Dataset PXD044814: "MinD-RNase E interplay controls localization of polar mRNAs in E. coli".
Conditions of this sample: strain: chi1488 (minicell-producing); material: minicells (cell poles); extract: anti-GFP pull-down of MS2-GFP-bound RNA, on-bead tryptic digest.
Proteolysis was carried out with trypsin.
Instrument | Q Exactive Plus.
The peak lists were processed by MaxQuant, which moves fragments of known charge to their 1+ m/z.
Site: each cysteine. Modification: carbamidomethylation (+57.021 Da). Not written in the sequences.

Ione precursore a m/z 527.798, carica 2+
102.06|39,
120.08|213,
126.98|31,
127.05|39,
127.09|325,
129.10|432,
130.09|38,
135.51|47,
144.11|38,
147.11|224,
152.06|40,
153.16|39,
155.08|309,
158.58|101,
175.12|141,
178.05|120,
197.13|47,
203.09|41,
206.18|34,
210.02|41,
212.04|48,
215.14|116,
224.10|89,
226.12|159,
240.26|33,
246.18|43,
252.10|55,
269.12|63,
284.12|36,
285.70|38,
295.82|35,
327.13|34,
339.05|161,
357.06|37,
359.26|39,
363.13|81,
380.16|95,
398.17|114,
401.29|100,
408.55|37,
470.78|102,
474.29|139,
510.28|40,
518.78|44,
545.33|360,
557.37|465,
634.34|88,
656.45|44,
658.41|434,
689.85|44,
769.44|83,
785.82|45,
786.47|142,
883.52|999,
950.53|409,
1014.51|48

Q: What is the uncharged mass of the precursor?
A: Multiplying (m/z − 1.00728) by 2 gives a neutral mass of 1053.581 Da.

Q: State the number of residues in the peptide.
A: 10 residues.

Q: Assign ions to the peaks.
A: y1 +K at 147.11, y2 +V at 246.18, y3 +L at 359.26, y4 +D at 474.29, y5 +A at 545.33, y6 +L at 658.41, y7 +Q at 786.47, y8 +P at 883.52, y9^2 +G at 470.78, b3 +NGP at 269.12, b5 +QL at 510.28, y1-H2O at 129.10, y1-NH3 at 130.09, y7-NH3 at 769.44, b3-NH3 at 252.10, b4-NH3 at 380.16, prec-H2O^2 at 518.78, int. GP-CO at 127.09, int. GP at 155.08, int. PQ at 226.12

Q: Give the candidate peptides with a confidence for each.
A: NGPQLADLVK - 0.99